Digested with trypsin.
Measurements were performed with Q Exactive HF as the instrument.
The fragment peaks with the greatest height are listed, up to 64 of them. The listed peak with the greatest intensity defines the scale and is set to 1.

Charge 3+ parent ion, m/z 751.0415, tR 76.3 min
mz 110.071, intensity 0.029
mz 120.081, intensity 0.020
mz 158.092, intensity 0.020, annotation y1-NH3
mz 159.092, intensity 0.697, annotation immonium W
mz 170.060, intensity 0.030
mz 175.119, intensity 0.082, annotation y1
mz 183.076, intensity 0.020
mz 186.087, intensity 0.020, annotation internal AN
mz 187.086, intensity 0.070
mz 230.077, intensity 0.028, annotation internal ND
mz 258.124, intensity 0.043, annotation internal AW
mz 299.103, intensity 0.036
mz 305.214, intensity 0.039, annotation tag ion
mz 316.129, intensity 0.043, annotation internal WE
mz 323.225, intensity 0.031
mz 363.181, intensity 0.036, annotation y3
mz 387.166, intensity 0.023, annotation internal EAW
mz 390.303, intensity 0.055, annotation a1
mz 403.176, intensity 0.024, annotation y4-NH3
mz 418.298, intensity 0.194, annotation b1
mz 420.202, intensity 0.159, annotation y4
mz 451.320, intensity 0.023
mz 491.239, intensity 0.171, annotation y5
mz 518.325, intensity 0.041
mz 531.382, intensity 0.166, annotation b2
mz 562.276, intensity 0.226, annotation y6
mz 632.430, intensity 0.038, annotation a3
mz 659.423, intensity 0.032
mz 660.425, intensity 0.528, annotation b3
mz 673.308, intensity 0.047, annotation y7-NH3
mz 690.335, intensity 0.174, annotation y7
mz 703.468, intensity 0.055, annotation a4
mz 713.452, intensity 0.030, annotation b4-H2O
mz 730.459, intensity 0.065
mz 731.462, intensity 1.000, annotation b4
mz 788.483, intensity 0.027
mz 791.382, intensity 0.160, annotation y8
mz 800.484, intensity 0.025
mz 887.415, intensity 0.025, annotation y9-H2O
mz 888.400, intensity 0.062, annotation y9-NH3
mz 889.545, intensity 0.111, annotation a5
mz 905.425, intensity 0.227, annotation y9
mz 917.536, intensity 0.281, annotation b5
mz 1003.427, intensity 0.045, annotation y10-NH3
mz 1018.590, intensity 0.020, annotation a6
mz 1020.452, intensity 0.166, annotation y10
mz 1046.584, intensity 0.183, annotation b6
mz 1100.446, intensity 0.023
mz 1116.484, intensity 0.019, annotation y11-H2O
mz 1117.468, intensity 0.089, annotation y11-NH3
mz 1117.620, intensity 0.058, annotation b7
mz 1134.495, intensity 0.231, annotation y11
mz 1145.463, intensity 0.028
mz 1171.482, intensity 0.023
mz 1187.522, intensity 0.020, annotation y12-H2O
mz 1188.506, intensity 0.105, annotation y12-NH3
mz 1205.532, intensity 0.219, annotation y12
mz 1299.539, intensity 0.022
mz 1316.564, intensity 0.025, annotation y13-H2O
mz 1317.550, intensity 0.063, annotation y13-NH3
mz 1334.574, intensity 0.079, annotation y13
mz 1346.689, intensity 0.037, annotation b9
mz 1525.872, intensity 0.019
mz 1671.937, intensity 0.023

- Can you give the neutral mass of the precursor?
  2250.103 Da; that is (m/z − 1.00728) times 3.

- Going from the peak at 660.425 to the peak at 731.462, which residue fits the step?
  Observed 71.037, residue mass 71.037, matched to alanine (A).

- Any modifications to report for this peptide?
  Yes, it is modified: a TMTpro tag on the N-terminus.

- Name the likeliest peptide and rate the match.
  [TMTpro]-ILEAWEANDNTQAAGGMR
Estimated confidence: 0.99

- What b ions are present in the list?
  b1, b2, b3, b4, b5, b6, b7 and b9.

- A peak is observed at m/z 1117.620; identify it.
  The m/z 1117.620 peak is b7, meaning the first 7 residues (ILEAWEA), charge 1+.